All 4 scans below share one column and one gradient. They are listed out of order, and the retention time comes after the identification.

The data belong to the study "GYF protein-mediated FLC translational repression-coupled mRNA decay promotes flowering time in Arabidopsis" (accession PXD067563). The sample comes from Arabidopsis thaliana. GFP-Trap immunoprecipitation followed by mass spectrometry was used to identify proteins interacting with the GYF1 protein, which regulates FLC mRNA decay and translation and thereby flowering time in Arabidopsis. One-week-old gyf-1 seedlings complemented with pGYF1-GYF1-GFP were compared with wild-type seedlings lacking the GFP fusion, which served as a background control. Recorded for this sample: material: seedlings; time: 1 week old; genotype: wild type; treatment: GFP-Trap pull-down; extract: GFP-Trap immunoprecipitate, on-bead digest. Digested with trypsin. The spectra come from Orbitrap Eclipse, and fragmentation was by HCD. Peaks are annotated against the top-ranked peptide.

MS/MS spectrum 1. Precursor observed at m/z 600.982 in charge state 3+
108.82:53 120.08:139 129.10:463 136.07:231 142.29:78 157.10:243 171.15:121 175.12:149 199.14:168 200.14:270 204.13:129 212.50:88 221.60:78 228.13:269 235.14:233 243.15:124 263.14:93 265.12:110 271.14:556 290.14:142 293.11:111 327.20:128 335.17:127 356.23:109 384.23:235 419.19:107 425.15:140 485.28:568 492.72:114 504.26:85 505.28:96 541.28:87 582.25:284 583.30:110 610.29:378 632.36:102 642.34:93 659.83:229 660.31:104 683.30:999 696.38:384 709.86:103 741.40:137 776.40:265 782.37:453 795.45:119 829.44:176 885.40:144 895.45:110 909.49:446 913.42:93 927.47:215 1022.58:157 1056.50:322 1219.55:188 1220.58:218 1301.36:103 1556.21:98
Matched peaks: {"a2": 129.10, "immonium Y": 136.07, "b2": 157.10, "y2": 204.13, "a3": 243.15, "b3": 271.14, "VNL internal": 327.20, "y3": 335.17, "a4": 356.23, "b4": 384.23, "y5": 505.28, "y11^2": 610.29, "y6": 642.34, "y12^2": 659.83, "y7": 741.40, "y9": 927.47, "y10": 1056.50}
Proposed peptide: GVNLVVYEGEVHAVMGK
Certainty: 99%
Elution time: 60.7 minutes

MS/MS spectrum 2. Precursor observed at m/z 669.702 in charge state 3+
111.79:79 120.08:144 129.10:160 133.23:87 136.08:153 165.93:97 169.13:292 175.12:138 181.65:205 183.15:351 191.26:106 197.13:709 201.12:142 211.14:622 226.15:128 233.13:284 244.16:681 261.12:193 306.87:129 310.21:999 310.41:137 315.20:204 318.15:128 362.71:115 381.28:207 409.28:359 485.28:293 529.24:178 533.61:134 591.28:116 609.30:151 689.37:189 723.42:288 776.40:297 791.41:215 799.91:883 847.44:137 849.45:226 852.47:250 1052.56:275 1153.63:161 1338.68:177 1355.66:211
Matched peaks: {"y1-18": 129.10, "immonium Y": 136.08, "a2": 169.13, "PI-28 internal": 183.15, "b2": 197.13, "SI internal": 201.12, "PI internal": 211.14, "y2-18": 226.15, "PY-28 internal": 233.13, "y2": 244.16, "PY internal": 261.12, "b3": 310.21, "y3": 315.20, "PYG internal": 318.15, "a4": 381.28, "b4": 409.28, "y7": 723.42, "y16^2": 799.91, "y17^2": 849.45, "y8": 852.47, "y11": 1153.63}
Proposed peptide: VPIVPYGGATSIEGHTLAPK
Certainty: 99%
Elution time: 51.1 minutes

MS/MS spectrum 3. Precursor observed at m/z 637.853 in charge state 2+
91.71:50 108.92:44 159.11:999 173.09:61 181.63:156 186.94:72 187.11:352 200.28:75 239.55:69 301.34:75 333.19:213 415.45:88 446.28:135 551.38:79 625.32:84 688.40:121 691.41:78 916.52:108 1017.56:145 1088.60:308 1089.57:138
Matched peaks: {"a2": 159.11, "AT internal": 173.09, "b2": 187.11, "y2": 333.19, "y3": 446.28, "y5": 688.40, "y7": 916.52, "y8": 1017.56, "y9": 1088.60}
Proposed peptide: SVATDLLEIWK
Certainty: 99%
Elution time: 78.7 minutes

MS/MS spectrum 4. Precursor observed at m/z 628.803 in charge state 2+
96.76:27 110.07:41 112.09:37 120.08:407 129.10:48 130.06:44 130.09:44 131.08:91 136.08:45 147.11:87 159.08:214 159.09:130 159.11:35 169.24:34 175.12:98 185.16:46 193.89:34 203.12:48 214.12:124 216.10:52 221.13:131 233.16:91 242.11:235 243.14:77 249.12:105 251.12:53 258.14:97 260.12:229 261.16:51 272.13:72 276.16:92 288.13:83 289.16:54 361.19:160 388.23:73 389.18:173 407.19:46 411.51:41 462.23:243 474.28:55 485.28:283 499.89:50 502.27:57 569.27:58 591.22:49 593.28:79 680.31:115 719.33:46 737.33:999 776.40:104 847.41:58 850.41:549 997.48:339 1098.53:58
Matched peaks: {"immonium F": 120.08, "y1-18": 129.10, "y1-17": 130.09, "a2": 131.08, "y1": 147.11, "b2": 159.08, "immonium W": 159.09, "TF-28 internal": 221.13, "FL-28 internal": 233.16, "b3-18": 242.11, "TF internal": 249.12, "y2-18": 258.14, "b3": 260.12, "FL internal": 261.16, "y2": 276.16, "b4-18": 389.18, "b4": 407.19, "y3": 462.23, "b5-18": 502.27, "y10-18^2": 569.27, "y4": 593.28, "y5": 680.31, "y6": 737.33, "y7": 850.41, "y8": 997.48, "y9": 1098.53}
Proposed peptide: TGTFLGSMWEK
Certainty: 99%
Elution time: 57.1 minutes